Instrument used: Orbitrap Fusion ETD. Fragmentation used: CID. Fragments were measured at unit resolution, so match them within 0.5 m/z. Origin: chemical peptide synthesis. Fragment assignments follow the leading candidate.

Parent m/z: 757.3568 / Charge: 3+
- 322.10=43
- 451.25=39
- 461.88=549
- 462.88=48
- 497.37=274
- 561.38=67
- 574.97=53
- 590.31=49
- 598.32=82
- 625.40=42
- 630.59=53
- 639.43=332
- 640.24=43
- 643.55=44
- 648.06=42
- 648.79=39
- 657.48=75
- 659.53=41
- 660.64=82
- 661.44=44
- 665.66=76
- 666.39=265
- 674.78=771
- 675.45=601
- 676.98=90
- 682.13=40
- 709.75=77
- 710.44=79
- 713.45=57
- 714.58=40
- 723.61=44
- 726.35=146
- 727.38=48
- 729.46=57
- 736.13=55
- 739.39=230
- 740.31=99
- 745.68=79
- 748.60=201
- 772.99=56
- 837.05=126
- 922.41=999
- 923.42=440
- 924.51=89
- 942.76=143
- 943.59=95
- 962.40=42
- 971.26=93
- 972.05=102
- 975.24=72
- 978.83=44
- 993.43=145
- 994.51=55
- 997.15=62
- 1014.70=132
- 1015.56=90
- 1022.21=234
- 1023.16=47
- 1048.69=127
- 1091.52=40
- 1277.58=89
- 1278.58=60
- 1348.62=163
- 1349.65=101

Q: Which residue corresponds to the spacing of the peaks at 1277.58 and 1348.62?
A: The observed gap, 71.04, agrees with the residue mass of alanine (A), 71.04.

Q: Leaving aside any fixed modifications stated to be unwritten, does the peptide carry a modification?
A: Yes, report oxidation on M17.

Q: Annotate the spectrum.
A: {"y2 +FR": 322.10, "y3 +E": 451.25, "y4 +M[+15.9949]": 598.32, "y5 +Q": 726.35, "y7 +PV": 922.41, "y7(2+)": 461.88, "y8 +A": 993.43, "y8(2+)": 497.37, "y10(2+) +GE": 590.31, "y18(2+)": 1022.21, "b5": 561.38, "b9": 962.40, "b10 +E": 1091.52, "b11(2+) +G": 574.97, "b12 +E": 1277.58, "b12(2+)": 639.43, "b13 +A": 1348.62, "b13(2+)": 674.78, "b14(2+) +P": 723.61, "b15(2+) +V": 772.99, "b16(2+) +Q": 837.05, "b19(2+) +M[+15.9949]EF": 1048.69, "y5 iso1": 727.38, "y7 iso1": 923.42, "y8 iso1": 994.51, "b12 iso1": 1278.58, "b13 iso1": 1349.65}

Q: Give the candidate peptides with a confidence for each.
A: NLPVHQDASEGEAPVQM[+15.9949]EFR (99%)

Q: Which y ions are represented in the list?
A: y2, y3, y4, y5, y7, y8, y10 and y18.

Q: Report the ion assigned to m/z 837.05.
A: That's b16(2+) at m/z 837.05, in other words the first 16 residues (NLPVHQDASEGEAPVQ), charge 2+.

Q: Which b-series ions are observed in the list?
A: b5, b9, b10, b11, b12, b13, b14, b15, b16 and b19.

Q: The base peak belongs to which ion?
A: At m/z 922.41 the ion is y7, which denotes the last 7 residues (PVQMEFR), charge 1+.